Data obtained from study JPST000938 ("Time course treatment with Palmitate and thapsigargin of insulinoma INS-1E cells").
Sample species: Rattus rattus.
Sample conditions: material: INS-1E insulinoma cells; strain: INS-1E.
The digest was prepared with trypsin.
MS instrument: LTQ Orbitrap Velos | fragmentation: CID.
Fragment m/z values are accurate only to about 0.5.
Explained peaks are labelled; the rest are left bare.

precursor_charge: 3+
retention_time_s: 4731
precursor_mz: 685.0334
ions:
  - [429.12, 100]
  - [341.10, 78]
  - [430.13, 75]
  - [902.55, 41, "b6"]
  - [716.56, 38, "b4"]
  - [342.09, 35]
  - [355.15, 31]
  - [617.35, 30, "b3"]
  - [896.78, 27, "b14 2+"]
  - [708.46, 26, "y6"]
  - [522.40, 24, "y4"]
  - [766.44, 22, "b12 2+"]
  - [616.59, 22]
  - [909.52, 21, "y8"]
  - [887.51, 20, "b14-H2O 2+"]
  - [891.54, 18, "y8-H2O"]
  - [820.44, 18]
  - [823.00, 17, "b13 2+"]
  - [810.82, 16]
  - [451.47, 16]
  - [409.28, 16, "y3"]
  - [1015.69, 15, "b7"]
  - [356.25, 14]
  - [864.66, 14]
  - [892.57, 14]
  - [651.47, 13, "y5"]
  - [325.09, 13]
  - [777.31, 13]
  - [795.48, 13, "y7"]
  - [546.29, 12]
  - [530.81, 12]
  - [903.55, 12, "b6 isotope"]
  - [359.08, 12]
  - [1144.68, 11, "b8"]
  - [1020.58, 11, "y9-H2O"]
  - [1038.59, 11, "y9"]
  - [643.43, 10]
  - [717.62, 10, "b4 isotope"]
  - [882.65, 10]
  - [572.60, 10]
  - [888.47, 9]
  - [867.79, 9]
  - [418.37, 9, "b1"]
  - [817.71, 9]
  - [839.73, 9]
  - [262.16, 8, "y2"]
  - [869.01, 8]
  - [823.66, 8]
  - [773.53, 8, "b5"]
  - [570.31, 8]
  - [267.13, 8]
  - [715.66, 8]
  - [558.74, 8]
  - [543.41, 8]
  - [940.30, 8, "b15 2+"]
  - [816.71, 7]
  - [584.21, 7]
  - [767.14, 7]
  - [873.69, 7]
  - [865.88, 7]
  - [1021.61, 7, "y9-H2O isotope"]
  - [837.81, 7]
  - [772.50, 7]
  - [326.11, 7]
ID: (itraq8)-LQAVGELENSGELFSR, 99%
Elemental formula: C82[13C]7H145N24[15N]O30; Monoisotopic mass: 2052.0794 Da; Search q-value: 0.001; Order not fixed by the main ion series: Q2-A3